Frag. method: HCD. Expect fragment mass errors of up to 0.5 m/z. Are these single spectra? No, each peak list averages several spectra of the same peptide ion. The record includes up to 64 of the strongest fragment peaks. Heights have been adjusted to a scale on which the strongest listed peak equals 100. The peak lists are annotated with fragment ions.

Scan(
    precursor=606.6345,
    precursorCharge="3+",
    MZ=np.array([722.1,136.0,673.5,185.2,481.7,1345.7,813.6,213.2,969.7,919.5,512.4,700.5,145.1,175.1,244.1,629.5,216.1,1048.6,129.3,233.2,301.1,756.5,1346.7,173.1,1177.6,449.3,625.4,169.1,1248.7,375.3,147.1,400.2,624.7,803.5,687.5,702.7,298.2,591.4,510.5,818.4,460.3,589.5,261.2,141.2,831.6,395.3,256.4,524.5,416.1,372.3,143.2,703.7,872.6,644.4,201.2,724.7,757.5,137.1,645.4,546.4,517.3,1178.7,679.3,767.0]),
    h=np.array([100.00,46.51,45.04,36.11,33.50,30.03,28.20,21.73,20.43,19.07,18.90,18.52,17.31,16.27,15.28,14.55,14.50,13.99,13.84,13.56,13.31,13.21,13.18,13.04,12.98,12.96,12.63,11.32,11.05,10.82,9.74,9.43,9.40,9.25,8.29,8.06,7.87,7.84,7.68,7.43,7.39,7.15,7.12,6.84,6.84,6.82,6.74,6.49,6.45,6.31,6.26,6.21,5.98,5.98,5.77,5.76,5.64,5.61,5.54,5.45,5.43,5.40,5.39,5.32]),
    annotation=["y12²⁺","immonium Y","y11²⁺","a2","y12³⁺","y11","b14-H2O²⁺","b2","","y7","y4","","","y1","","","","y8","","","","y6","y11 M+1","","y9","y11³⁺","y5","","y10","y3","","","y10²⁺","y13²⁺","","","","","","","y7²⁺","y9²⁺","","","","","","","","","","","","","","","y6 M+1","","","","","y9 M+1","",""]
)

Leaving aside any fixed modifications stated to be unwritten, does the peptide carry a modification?
Negative.

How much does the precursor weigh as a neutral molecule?
Neutral mass: 1816.882 Da; formula: (m/z − 1.00728) × 3.

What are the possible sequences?
1) VIYPPAEEYMIHAER	high, 99%

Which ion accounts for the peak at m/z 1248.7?
That peak, m/z 1248.7, is y10: the last 10 residues (AEEYMIHAER), charge 1+.

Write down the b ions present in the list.
b2.

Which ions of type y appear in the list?
y1, y3, y4, y5, y6, y7, y8, y9, y10, y11, y12 and y13.